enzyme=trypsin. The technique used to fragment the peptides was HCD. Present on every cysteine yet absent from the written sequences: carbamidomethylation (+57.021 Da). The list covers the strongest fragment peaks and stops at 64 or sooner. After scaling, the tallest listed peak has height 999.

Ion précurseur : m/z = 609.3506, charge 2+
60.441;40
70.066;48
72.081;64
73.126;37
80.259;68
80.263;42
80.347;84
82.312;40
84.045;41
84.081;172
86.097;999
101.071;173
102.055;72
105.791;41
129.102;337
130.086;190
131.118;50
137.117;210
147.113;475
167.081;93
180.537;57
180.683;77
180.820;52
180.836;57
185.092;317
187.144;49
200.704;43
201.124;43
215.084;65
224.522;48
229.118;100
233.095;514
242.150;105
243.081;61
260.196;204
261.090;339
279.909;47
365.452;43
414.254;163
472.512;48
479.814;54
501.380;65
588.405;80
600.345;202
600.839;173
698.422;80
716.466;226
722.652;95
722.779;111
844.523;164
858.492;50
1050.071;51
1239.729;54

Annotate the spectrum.
mz,ion
84.045,imm. E-H2O
84.081,imm. K-NH3
86.097,imm. L/I
101.071,imm. Q
102.055,a1
129.102,y1-H2O
130.086,y1-NH3
147.113,y1
233.095,a2
242.150,int. LQ
243.081,b2-H2O
260.196,y2
261.090,b2
414.254,y7-NH3^2+
501.380,y4
588.405,y5
600.345,p-H2O^2+
600.839,p-NH3^2+
716.466,y6
844.523,y7

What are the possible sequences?
EMLQQSKILK
Match probability: 99%
Lower-ranked matches: n/a

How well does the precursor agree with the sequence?
m/z calculated: 609.3497. Resulting error: +1.4 ppm.